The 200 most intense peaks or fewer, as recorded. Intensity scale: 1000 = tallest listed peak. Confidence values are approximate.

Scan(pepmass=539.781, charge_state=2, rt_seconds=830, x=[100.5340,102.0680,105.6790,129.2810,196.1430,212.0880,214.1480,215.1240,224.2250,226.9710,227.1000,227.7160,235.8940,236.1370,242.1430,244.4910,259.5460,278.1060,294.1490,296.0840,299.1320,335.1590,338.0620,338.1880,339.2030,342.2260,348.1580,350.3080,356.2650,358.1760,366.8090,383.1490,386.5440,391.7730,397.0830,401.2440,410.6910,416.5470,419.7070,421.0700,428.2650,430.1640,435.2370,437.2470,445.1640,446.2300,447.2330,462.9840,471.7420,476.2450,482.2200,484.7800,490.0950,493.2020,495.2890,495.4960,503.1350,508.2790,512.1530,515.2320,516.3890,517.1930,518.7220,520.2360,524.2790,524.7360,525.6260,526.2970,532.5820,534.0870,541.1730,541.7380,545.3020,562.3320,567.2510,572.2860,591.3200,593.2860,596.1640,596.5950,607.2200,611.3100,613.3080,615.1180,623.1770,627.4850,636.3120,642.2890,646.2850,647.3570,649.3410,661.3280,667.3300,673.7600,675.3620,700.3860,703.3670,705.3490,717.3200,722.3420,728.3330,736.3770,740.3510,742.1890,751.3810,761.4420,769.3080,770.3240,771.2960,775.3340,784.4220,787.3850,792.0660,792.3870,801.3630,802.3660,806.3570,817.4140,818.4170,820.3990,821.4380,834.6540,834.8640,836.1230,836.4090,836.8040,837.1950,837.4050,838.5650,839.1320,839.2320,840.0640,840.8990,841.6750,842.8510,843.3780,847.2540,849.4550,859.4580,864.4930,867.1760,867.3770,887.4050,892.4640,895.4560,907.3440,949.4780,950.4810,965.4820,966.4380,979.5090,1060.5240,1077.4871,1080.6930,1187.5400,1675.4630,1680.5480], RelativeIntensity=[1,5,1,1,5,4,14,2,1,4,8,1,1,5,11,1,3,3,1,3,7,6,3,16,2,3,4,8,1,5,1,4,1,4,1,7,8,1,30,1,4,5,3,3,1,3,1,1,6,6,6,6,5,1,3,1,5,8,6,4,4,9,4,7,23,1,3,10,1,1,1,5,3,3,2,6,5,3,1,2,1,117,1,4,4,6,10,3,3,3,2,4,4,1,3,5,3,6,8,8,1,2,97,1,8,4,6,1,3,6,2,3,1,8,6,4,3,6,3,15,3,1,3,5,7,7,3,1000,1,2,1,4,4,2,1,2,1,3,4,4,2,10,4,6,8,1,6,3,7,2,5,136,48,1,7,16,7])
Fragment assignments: y7 (837.4050), y5 (611.3100), y6 (740.3510), y4 (524.2790), int PE (227.1000), y6-18 (722.3420), y7-17^2 (410.6910), b8-17 (887.4050), y3 (437.2470), b3 (339.2030)
Candidate sequences:
* QIPESSVYR, 99%
Share of listed intensity explained: 62%
From protein: Uncharacterized protein (PDIGIT_LOCUS10217, A0A9W4UKR6)
Protein positions: 52-60
Protein's organism: Periconia digitata
Precursor neutral mass: 1077.547 Da

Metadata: The biological source of the sample is Periconia digitata. The sample: strain: Y3 (CNCM I-4278); material: mycelium. The digestion used trypsin. Measured on timsTOF Pro.